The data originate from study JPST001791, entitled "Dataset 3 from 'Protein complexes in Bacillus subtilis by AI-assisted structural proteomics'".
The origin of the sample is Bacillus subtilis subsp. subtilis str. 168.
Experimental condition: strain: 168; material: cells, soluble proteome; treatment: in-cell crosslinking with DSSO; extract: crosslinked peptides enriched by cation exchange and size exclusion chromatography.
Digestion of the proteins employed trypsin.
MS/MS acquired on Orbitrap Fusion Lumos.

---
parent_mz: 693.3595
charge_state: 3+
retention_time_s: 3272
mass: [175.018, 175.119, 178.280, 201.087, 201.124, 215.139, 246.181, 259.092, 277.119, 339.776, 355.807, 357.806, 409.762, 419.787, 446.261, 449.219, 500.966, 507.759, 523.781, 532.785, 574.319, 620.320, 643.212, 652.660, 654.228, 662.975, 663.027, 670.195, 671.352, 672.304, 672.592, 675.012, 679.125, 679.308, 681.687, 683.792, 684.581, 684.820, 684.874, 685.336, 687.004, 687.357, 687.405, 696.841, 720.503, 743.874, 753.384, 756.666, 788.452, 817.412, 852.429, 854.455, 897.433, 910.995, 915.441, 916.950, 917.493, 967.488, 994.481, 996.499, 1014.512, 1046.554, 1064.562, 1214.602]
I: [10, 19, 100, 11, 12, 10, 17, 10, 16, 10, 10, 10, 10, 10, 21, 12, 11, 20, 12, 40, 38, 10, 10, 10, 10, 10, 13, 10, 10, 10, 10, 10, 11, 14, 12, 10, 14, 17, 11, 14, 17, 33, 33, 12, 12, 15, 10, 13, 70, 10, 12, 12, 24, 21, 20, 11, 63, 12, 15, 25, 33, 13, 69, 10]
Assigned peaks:
246.181 → y2 +VK
446.261 → y4 +AE
574.319 → y5 +Q
687.405 → y6 +L
788.452 → y7 +T
917.493 → y8 +E
1064.562 → y9 +F
532.785 → y9(2+)
259.092 → b2 +EE
915.441 → b8
1014.512 → b9 +V
507.759 → b9(2+)
852.429 → b15(2+)
916.950 → b16(2+) +E
1046.554 → y9-18
523.781 → y9-18(2+)
897.433 → b8-18
449.219 → b8-18(2+)
996.499 → b9-18
743.874 → b13-18(2+)
687.357 → parent-18(3+)
201.087 → internal EA
201.124 → internal LS
215.139 → internal TL
277.119 → internal FE
Best hit: EELSKQEAVFETLQAEVK
Assignment confidence: 0.99
PTMs: none | Theoretical neutral mass: 2077.0579 Da | Mass error: -0.6 ppm | Share of listed intensity explained: 54% | Backbone bonds with an ion: 10 of 17 | Source protein: Chromosome partition protein Smc (smc, P51834) | Precursor neutral mass: 2077.057 Da | Stretches of unproven order: L3-A8, V17-K18